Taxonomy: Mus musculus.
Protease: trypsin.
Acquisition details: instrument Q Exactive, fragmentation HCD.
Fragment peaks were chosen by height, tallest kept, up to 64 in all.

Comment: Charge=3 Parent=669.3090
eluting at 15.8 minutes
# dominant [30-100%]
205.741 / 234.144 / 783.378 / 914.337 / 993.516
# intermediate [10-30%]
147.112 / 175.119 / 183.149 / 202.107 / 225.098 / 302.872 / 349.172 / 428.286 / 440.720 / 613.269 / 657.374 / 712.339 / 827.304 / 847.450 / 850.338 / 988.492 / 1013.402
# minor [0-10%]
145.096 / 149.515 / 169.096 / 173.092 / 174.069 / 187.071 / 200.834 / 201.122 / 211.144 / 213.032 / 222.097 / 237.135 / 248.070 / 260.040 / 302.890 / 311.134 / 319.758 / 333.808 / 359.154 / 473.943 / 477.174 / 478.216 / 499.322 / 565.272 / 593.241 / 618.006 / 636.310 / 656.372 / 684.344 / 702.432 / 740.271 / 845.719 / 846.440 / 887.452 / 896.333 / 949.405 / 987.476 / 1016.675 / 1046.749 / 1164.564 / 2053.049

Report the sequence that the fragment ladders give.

Precursor neutral mass is 2004.905 Da (m/z 669.3090, charge state 3+).

y-ion series, C-terminus onward, starting at 19.018 (water plus a proton):
y1 147.112: +128.094 = K
y2 234.144: +87.032 = S
y3 349.172: +115.028 = perhaps D
y4 478.216: +129.044 = E
y5 593.241: +115.025 = D
y6 740.271: +147.030 = M(+15.99)
y7 827.304: +87.033 = S
y8 914.337: +87.033 = S
y9 1013.402: +99.065 = V
Step from the final y ion to the whole peptide (MH+): 992.51 = an unresolved gap

The b ions, taken from the N-terminus, build up from a proton (1.007):
b? 613.269: +612.262 = an unresolved gap
b? 712.339: +99.070 = V
b? 783.378: +71.039 = A
b? 993.516: +210.138 = a gap that fits L/I + P (order open)

From these steps alone: <612.262>VA<210.138>VSSM[Oxidation]DE<115.028>SK.

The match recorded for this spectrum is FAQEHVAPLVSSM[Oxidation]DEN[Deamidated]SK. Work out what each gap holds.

FAQEH weighs 612.266, for the gap of 612.262.
PL weighs 210.137, for the gap of 210.138.
N[Deamidated] weighs 115.027, for the gap of 115.028.
The peptide's calculated mass is 2004.910 Da.

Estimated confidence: very strong
Explained peaks:
- y(1), 147.112
- y(2), 234.144
- y(3), 349.172
- b(8)++, 440.720
- y(4), 478.216
- y(5), 593.241
- b(5), 613.269
- a(6), 684.344
- b(6), 712.339
- y(6), 740.271
- b(7), 783.378
- y(7), 827.304
- y(8)-CH4SO, 850.338
- y(8)-H2O, 896.333
- y(8), 914.337
- y(9)-CH4SO, 949.405
- b(9), 993.516
- y(9), 1013.402